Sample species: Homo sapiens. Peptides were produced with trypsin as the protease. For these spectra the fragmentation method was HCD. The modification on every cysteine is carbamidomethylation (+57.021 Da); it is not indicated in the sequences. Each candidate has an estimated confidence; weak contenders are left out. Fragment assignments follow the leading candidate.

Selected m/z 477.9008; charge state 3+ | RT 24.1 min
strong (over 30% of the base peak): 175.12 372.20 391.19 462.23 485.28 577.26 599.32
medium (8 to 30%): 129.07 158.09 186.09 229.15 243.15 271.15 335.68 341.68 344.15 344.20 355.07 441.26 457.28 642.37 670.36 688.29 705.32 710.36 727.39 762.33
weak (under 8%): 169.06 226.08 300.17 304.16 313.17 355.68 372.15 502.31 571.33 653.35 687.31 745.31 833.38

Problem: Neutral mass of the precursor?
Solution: 1430.681 Da; that is (m/z − 1.00728) times 3.

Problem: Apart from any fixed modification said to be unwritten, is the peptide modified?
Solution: Nope.

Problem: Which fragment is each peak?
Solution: y1 at 175.12 | y2 at 304.16 | y3 at 391.19 | y4 at 462.23 | y5 at 577.26 | y6 at 705.32 | y7 at 762.33 | y8 at 833.38 | b2 at 271.15 | b3 at 372.20 | b4 at 485.28 | b4^2 at 243.15 | b5 at 599.32 | b5^2 at 300.17 | b6 at 670.36 | b6^2 at 335.68 | b7 at 727.39 | y1-NH3 at 158.09 | y6-H2O at 687.31 | y6-NH3 at 688.29 | y6-H2O^2 at 344.15 | y7-NH3 at 745.31 | b7-NH3 at 710.36 | b7-NH3^2 at 355.68 | a3 at 344.20 | a4 at 457.28 | a5 at 571.33 | a6 at 642.37 | internal AG at 129.07 | internal NA at 186.09 | internal AGQD at 372.15

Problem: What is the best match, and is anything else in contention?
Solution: RNTLNAGQDASER
Confidence: 0.99
Could also be: none close

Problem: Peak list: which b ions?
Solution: b2, b3, b4, b5, b6 and b7.

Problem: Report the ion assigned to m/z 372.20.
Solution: m/z 372.20 is b3: the first 3 residues (RNT), charge 1+.

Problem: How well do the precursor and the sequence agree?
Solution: That is an error of -3.9 ppm, since the calculated m/z is 477.9027.

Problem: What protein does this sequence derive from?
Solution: Transmembrane protein 171 (TMEM171, Q8WVE6), residues 186 to 198.